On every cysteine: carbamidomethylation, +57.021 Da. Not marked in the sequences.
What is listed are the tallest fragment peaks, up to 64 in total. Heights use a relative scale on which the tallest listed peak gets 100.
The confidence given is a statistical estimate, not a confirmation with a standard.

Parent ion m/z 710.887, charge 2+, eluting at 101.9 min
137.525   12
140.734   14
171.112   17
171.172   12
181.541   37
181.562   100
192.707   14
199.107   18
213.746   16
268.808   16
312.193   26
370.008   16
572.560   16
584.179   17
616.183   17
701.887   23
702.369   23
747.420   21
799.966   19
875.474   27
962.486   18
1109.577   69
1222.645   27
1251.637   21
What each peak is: y7+ 747.420, y8+ +Q 875.474, y10+ +SF 1109.577, y11+ +I 1222.645, b2+ +TP 199.107, b3+ +I 312.193, a2+ 171.112, precursor-H2O++ 701.887, precursor-NH3++ 702.369
Ranked matches:
1) TPISFQSILEGTK [strong, 90%]
Modified residues: none
Chemical formula: C64H105N15O21
Calculated monoisotopic mass: 1419.7609 Da
Cleavages seen: 4 of 12
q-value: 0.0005
Measured neutral mass: 1419.759 Da

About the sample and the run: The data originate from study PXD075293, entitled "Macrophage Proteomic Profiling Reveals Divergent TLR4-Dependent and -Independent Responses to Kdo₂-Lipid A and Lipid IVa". This one is from Mus musculus. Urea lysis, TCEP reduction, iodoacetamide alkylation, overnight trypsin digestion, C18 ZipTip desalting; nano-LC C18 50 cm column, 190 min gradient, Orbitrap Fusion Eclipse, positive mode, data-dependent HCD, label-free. Conditions of this sample: strain: immortalized bone-marrow-derived macrophages (iBMDM); material: cells; genotype: AOAH knockout; treatment: Pam3CSK4 priming then transfected Kdo2-lipid A (double stimulation); time: 6 h priming then 24 h transfection. The proteins were cleaved with trypsin. Fragmentation | HCD.